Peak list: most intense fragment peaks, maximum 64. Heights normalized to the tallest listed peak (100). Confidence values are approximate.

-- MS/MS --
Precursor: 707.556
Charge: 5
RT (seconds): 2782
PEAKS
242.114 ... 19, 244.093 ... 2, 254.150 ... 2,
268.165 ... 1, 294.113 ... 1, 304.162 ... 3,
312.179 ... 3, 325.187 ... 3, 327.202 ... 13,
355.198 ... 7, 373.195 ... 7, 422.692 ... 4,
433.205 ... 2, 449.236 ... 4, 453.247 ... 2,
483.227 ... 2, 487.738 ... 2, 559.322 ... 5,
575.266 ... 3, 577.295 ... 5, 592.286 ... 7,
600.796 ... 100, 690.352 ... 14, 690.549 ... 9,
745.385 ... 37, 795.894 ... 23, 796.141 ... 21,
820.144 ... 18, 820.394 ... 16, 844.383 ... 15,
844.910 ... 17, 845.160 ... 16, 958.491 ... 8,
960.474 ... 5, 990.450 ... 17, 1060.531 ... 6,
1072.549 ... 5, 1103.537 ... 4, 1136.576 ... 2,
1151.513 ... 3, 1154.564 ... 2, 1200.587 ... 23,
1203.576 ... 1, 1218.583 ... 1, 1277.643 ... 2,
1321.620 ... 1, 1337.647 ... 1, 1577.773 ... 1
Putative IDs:
  SPGLGGGEGGSHGVIQDLSLLHQHAQQQPAQHHR (confidence 90%)
Modified residues: none; Elemental formula: C149H233N53O48; Calculated monoisotopic mass: 3532.7421 Da; Intensity explained: 63%; Backbone bonds with an ion: 14 of 33; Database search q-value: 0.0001; Protein: Zinc finger protein 281 (Znf281, Q99LI5); Position in protein: 159-192; Species: Mus musculus; Precursor neutral mass: 3532.744 Da
Matched peaks: 242.114: b3, 244.093: QD internal, 268.165: PGL internal, 312.179: y2, 325.187: PGLG internal, 327.202: a4, 355.198: b4, 373.195: y6^2+, 449.236: y3, 575.266: b14^2+, 577.295: y4, 592.286: y10-NH3^2+, 600.796: y10^2+, 690.352: b22^3+, 745.385: y6, 844.910: b19-NH3^2+, 958.491: y16^2+, 960.474: y26^3+, 1060.531: y30^3+, 1072.549: y18^2+, 1136.576: y19^2+, 1200.587: y10, 1337.647: y11

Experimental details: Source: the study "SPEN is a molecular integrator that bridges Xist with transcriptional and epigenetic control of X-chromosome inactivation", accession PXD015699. Origin (species): Mus musculus. Sample conditions: material: nuclear extract; extract: GFP-trap immunoprecipitate. The proteins were cleaved with trypsin. Run on Q Exactive HF-X, fragmented with HCD.